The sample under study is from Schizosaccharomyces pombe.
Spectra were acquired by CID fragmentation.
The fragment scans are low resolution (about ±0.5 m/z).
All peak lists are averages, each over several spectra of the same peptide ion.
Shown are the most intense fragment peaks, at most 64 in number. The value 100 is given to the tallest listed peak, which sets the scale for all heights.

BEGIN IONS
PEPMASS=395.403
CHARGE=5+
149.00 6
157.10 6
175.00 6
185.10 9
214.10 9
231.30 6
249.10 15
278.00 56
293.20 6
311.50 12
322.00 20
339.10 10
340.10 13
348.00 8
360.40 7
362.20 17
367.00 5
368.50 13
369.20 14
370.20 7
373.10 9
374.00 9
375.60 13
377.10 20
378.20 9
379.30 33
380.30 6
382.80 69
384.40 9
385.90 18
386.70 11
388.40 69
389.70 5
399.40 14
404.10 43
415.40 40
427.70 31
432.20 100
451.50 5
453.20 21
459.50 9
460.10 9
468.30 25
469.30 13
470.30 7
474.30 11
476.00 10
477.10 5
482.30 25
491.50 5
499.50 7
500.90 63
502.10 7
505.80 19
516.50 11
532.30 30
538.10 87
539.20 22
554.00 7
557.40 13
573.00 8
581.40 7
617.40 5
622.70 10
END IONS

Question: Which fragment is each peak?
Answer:
- 175.00: y1
- 369.20: y3
- 468.30: y4
- 581.40: y5
- 554.00: y9++
- 415.40: y10+++
- 538.10: y14+++
- 249.10: b2
- 362.20: b3
- 617.40: b6

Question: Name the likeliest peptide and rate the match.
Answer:
- TM[+15.9949]IPASIHC[+57.0215]DHLIVGHR: 99%

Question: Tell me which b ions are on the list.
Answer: b2, b3 and b6.

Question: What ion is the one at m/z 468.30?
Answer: Peak at m/z 468.30, assigned y4: the last 4 residues (VGHR), charge 1+.

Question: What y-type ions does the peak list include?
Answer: y1, y3, y4, y5, y9, y10 and y14.

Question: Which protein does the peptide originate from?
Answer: Aconitase-ribosomal protein bL21m fusion protein (aco2, Q9P7D4), residues 124 to 140.